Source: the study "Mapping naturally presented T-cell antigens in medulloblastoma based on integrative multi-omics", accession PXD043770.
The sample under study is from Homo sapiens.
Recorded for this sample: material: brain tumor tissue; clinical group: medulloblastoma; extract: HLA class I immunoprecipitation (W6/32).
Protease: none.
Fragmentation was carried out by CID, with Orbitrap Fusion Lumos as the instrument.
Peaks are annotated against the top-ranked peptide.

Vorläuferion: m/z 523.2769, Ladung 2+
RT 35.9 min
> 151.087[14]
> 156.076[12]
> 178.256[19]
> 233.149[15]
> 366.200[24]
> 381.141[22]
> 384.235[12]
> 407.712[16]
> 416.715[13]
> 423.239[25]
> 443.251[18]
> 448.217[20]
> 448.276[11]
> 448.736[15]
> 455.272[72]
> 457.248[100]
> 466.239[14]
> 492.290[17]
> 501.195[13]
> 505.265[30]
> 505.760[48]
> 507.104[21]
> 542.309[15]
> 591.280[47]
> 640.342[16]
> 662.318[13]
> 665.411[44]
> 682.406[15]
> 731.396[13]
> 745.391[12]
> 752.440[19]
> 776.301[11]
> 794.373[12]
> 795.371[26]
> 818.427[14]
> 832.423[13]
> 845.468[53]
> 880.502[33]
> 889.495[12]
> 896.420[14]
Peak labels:
y3 +SQM(ox): 381.141
y5 +PL: 591.280
y6 +A: 662.318
b3 +RLN: 384.235
b4 +A: 455.272
b6 +PL: 665.411
b7 +S: 752.440
b8 +Q: 880.502
Match: RLNAPLSQM(ox)
Certainty: 0.99
Lower-ranked matches: none found
Elemental formula: C43H76N14O14S
Precursor error: +0.6 ppm
Intensity explained: 28%
Cleavages seen: 5 of 8
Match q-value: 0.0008
Source protein: BTB/POZ domain-containing protein KCTD20 (KCTD20, Q7Z5Y7)
Organism: Homo sapiens
Neutral mass: 1044.539 Da